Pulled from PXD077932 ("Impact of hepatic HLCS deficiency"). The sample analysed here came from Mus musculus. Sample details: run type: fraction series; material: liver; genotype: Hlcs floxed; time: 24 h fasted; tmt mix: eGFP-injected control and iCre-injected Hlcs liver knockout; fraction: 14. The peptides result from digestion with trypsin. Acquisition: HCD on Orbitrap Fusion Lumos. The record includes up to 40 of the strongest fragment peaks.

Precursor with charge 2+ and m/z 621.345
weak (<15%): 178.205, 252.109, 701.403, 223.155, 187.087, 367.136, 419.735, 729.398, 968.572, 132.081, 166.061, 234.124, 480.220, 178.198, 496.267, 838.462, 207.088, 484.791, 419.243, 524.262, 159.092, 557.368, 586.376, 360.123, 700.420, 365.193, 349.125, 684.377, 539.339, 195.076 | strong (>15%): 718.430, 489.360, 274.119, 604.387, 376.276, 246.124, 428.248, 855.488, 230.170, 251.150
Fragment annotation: 376.276 -> y1 | 489.360 -> y2 | 604.387 -> y3 | 718.430 -> y4 | 855.488 -> y5 | 428.248 -> y5++ | 968.572 -> y6 | 484.791 -> y6++ | 274.119 -> b2 | 524.262 -> b4 | 586.376 -> y3-H2O | 700.420 -> y4-H2O | 701.403 -> y4-NH3 | 838.462 -> y5-NH3 | 419.243 -> y5-H2O++ | 419.735 -> y5-NH3++ | 246.124 -> a2 | 496.267 -> a4 | 223.155 -> int LH-CO | 251.150 -> int LH | 252.109 -> int HN | 365.193 -> int LHN | 367.136 -> int HND | 480.220 -> int LHND | 159.092 -> imm(W) | 230.170 -> whole tag
Call: SWLHNDLK(+229.16) (0.99)
Theoretical neutral mass: 1240.6767 Da
Intensity explained: 88%
Bond coverage: 6 of 7
Measured neutral mass: 1240.675 Da
Residues whose order the peaks leave open: S1-W2